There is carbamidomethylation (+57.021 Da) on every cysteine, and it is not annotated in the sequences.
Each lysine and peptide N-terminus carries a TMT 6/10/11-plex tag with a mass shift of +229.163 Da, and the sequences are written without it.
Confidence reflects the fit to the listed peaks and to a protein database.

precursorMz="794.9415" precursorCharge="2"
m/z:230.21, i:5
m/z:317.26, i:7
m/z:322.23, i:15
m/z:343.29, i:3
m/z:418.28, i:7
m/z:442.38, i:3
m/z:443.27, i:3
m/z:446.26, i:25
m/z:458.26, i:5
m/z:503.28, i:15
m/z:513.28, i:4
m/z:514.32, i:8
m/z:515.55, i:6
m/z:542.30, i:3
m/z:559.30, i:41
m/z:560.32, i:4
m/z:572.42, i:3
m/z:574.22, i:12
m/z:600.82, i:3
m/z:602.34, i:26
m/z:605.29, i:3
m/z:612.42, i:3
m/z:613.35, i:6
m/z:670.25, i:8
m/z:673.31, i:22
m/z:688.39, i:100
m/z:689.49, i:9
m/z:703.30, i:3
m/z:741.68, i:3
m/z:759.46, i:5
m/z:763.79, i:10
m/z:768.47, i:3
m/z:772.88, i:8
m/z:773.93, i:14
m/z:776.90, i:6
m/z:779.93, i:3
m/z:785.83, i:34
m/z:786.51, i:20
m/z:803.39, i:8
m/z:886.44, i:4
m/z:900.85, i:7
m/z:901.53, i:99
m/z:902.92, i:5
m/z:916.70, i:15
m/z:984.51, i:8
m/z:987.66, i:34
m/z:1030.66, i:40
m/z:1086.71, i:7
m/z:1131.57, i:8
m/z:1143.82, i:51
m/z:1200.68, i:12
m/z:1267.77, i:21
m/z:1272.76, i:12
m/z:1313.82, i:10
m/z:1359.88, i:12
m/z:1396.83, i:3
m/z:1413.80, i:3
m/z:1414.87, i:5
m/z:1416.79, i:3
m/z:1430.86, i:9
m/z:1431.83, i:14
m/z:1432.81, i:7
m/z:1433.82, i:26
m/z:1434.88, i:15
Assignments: {"559.30": "y5", "688.39": "y6", "803.39": "y7", "916.70": "y8", "987.66": "y9", "1086.71": "y10", "1143.82": "y11", "572.42": "y11++", "1272.76": "y12", "317.26": "b1", "503.28": "b3", "602.34": "b4", "673.31": "b5", "901.53": "b7", "1030.66": "b8", "1200.68": "b10", "1313.82": "b11", "1414.87": "b12", "542.30": "y5-NH3", "768.47": "b6-H2O", "1396.83": "b12-H2O", "418.28": "a2", "574.22": "a4", "446.26": "b2 or y4", "785.83": "precursor-H2O++", "560.32": "y5 M+1", "689.49": "y6 M+1"}
Possible identities:
- SEGVALDELGLTR	high
Modified residues: only the fixed ones
Elemental formula: C65[13C]4H118N17[15N]O24
Monoisotopic mass: 1587.8671 Da
Precursor mass error: +0.9 ppm
Share of listed intensity explained: 68%
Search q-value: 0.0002
Species: Paratrimastix pyriformis
Observed mass: 1587.868 Da

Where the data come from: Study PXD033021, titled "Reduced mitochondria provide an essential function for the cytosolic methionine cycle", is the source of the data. Source species: Paratrimastix pyriformis. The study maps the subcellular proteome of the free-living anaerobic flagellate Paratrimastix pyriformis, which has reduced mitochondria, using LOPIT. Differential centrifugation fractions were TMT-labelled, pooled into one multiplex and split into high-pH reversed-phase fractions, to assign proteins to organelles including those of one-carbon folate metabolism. Proteolysis: trypsin. Spectra from Orbitrap Fusion, fragmentation method CID. The fragment scans are low resolution (about ±0.5 m/z).